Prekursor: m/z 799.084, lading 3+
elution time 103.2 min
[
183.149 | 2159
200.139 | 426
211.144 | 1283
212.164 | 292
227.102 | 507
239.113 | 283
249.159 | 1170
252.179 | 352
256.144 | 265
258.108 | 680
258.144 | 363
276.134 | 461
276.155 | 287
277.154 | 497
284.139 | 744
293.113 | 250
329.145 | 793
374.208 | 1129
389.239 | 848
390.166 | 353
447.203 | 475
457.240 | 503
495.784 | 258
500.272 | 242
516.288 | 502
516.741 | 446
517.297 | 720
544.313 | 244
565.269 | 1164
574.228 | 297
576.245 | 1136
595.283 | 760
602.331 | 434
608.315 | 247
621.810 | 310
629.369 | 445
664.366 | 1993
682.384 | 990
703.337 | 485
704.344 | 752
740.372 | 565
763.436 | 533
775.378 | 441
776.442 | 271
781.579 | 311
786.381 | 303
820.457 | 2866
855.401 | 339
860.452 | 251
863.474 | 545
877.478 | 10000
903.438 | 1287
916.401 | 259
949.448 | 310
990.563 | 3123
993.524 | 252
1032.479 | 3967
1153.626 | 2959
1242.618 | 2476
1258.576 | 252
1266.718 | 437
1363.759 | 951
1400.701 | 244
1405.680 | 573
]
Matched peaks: 276.155 -> y(2), 389.239 -> y(3), 517.297 -> y(4), 664.366 -> y(5), 763.436 -> y(6), 820.457 -> y(7), 877.478 -> y(8), 990.563 -> y(9), 495.784 -> y(9)++, 1153.626 -> y(10), 1266.718 -> y(11), 1363.759 -> y(12), 682.384 -> y(12)++, 258.108 -> b(3), 329.145 -> b(4), 457.240 -> b(5), 740.372 -> b(7), 903.438 -> b(8), 1032.479 -> b(9), 516.741 -> b(9)++, 565.269 -> b(10)++, 1242.618 -> b(11), 621.810 -> b(11)++, 1405.680 -> b(12), 703.337 -> b(12)++, 258.144 -> y(2)-H2O, 500.272 -> y(4)-NH3, 860.452 -> y(8)-NH3, 183.149 -> int. PI-CO, 200.139 -> int. AK, 211.144 -> int. PI, 227.102 -> int. EP, 249.159 -> int. IY-CO, 256.144 -> int. PW-CO, 276.134 -> int. FQ, 277.154 -> int. IY, 284.139 -> int. PW, 293.113 -> int. YE, 374.208 -> int. PIY, 390.166 -> int. YEP, 447.203 -> int. PWY, 544.313 -> int. PIYLG, 576.245 -> int. PWYE, 786.381 -> int. PWYEPI
Peptide call: GAEAKPWYEPIYLGGVFQLEK - near certain
Chemical formula: C115H167N25O31; Matched intensity: 87%; Bonds covered: 16 of 20; Taxon: Homo sapiens; Order taken from the database: G1-E3, P6-W7, E20-K21

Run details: The biological material was derived from Homo sapiens. Recorded for this sample: strain: A549; material: cells; treatment: TNF-alpha; extract: FLAG-TNF receptor complex pull-down, in-gel digestion; method: SILAC labelling; fraction: 8. The fragmentation method was HCD.